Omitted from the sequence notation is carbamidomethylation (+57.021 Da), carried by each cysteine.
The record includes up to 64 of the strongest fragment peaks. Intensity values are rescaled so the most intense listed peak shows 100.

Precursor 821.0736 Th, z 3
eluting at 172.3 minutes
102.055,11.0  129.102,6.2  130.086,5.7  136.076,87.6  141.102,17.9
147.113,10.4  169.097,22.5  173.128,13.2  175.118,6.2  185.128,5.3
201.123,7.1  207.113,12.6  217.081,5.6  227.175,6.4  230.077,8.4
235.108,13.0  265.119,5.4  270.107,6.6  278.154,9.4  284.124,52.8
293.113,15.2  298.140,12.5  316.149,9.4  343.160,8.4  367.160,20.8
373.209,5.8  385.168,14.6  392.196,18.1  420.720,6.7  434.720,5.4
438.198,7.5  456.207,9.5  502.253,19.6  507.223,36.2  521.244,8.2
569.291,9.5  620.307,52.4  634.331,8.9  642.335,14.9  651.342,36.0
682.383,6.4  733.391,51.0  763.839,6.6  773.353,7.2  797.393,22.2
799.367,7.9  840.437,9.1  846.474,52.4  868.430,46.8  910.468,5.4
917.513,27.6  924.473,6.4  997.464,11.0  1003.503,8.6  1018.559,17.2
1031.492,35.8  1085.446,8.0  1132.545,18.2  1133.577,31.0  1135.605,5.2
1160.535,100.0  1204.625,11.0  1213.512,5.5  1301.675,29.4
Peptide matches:
  YSNRLYAYEPADTALLLDNMK	firm, 99%
Modified residues: none
Chemical formula: C110H169N27O35S
Calculated monoisotopic mass: 2460.1995 Da
Error: -0.2 ppm
Protein match: Anterior gradient protein 2 homolog (AGR2, O95994)
Species: Homo sapiens
Neutral mass: 2460.199 Da
Fragment matches:
102.055,11.0(imm(E))  129.102,6.2(y1-18)  130.086,5.7(y1-17)  136.076,87.6(imm(Y))  141.102,17.9(int(PA-28))
147.113,10.4(y1)  169.097,22.5(int(PA))  173.128,13.2(none)  175.118,6.2(none)  185.128,5.3(int(AL))
201.123,7.1(none)  207.113,12.6(int(YA-28))  217.081,5.6(int(DT))  227.175,6.4(int(LL))  230.077,8.4(int(DN))
235.108,13.0(int(YA))  265.119,5.4(int(YE-28))  270.107,6.6(none)  278.154,9.4(y2)  284.124,52.8(int(PAD))
293.113,15.2(int(YE))  298.140,12.5(int(EPA))  316.149,9.4(none)  343.160,8.4(int(LDN))  367.160,20.8(none)
373.209,5.8(none)  385.168,14.6(none)  392.196,18.1(y3)  420.720,6.7(none)  434.720,5.4(b7^2+)
438.198,7.5(none)  456.207,9.5(int(PADTA))  502.253,19.6(none)  507.223,36.2(y4)  521.244,8.2(b4)
569.291,9.5(int(PADTAL))  620.307,52.4(y5)  634.331,8.9(b5)  642.335,14.9(y12-18^2+)  651.342,36.0(y12^2+)
682.383,6.4(none)  733.391,51.0(y6)  763.839,6.6(none)  773.353,7.2(none)  797.393,22.2(b6)
799.367,7.9(b14-18^2+)  840.437,9.1(a7)  846.474,52.4(y7)  868.430,46.8(b7)  910.468,5.4(none)
917.513,27.6(y8)  924.473,6.4(none)  997.464,11.0(none)  1003.503,8.6(a8)  1018.559,17.2(y9)
1031.492,35.8(b8)  1085.446,8.0(none)  1132.545,18.2(a9)  1133.577,31.0(y10)  1135.605,5.2(none)
1160.535,100.0(b9)  1204.625,11.0(y11)  1213.512,5.5(none)  1301.675,29.4(y12)

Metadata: In terms of species, the sample is from Homo sapiens. Sample details: material: colorectal tissue, microdissected cells (FFPE); clinical group: adenoma. Cleavage enzyme: trypsin. Fragmentation by HCD.